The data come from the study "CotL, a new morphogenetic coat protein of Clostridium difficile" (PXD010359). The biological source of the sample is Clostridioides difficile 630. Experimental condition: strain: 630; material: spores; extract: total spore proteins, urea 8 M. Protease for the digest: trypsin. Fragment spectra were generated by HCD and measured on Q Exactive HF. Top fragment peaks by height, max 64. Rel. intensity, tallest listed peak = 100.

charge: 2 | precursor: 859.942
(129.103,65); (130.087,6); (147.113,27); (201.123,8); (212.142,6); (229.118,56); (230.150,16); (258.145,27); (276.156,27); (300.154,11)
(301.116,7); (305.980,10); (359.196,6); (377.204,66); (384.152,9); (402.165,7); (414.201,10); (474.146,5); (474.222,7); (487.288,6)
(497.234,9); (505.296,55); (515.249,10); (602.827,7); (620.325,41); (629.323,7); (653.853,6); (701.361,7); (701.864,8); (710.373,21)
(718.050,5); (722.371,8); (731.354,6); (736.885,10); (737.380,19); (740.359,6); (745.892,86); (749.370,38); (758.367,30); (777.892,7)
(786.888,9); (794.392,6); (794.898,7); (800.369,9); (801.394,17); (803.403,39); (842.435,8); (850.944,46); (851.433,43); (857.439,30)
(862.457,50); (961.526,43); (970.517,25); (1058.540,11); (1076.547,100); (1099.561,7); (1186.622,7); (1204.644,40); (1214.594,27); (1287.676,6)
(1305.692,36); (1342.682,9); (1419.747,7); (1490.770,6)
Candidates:
1. IDANTKDVLEDKTEK - firm
Molecular formula: C72H123N19O29
Calculated monoisotopic mass: 1717.8734 Da
Explained intensity: 94%
Cleavages seen: 14 of 14
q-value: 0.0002
Taxon: Clostridioides difficile
Assignments: y1 147.113 | y2 276.156 | y3 377.204 | y4 505.296 | y5 620.325 | y6 749.370 | y7 862.457 | y8 961.526 | y9 1076.547 | y10 1204.644 | y10++ 602.827 | y11 1305.692 | y12 1419.747 | y12++ 710.373 | y13 1490.770 | y13++ 745.892 | y14++ 803.403 | b2 229.118 | b3 300.154 | b4 414.201 | b5 515.249 | b7 758.367 | b8 857.439 | b9 970.517 | b10 1099.561 | b11 1214.594 | b12 1342.682 | b13++ 722.371 | b14++ 786.888 | y1-H2O 129.103 | y1-NH3 130.087 | y2-H2O 258.145 | y3-H2O 359.196 | y4-H2O 487.288 | y6-H2O 731.354 | y9-H2O 1058.540 | y10-H2O 1186.622 | y11-H2O 1287.676 | y12-H2O++ 701.361 | y12-NH3++ 701.864 | y13-H2O++ 736.885 | y13-NH3++ 737.380 | y14-H2O++ 794.392 | y14-NH3++ 794.898 | b5-H2O 497.234 | b7-H2O 740.359 | b14-H2O++ 777.892 | a2 201.123 | prec-H2O++ 850.944 | prec-NH3++ 851.433 | int(TK-H2O) 212.142 | int(TK) 230.150 | int(DAN) 301.116 | int(DANT) 402.165 | int(EDKT) 474.222